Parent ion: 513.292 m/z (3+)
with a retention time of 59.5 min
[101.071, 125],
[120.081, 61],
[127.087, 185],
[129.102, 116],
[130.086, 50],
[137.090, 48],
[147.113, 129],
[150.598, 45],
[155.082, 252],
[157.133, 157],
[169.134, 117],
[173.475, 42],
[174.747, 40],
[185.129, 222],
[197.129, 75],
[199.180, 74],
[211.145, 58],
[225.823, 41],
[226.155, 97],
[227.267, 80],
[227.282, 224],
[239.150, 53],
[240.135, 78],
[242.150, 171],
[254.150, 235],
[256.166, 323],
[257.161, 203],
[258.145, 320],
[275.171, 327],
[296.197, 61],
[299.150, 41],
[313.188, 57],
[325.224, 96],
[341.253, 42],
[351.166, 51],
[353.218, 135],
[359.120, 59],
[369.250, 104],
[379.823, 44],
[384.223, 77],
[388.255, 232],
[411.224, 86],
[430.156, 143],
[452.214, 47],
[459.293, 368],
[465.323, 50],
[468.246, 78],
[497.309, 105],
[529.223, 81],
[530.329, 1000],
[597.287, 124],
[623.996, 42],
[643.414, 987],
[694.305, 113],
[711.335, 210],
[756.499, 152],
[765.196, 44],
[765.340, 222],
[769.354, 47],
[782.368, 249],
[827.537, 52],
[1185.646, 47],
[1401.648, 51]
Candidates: {"GPVVDENALIAALQK": "almost certain, 98%"}
Molecular formula: C68H116N18O22
Matched intensity: 84%
Bond coverage: 13 of 14
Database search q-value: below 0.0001
Measured neutral mass: 1536.854 Da
Residues the ladder does not order: G1-P2
Ion assignments: y1 = 147.113, y2 = 275.171, y3 = 388.255, y4 = 459.293, y5 = 530.329, y6 = 643.414, y7 = 756.499, y8 = 827.537, y11 = 1185.646, b2 = 155.082, b3 = 254.150, b4 = 353.218, b5 = 468.246, b6 = 597.287, b7 = 711.335, b8 = 782.368, y1-18 = 129.102, y1-17 = 130.086, y2-18 = 257.161, y2-17 = 258.145, b7-17 = 694.305, b8-17 = 765.340, a2 = 127.087, a3 = 226.155, a4 = 325.224, AL-28 internal = 157.133, PV-28 internal = 169.134, AL internal = 185.129, PV internal = 197.129, LQ internal = 242.150, IAA internal = 256.166, PVV internal = 296.197, ALQ internal = 313.188, DEN internal = 359.120, ALIA internal = 369.250, AALQ internal = 384.223, PVVD internal = 411.224, DENA internal = 430.156, imm(Q) = 101.071

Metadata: Enzyme: trypsin. The spectra were recorded with HCD fragmentation.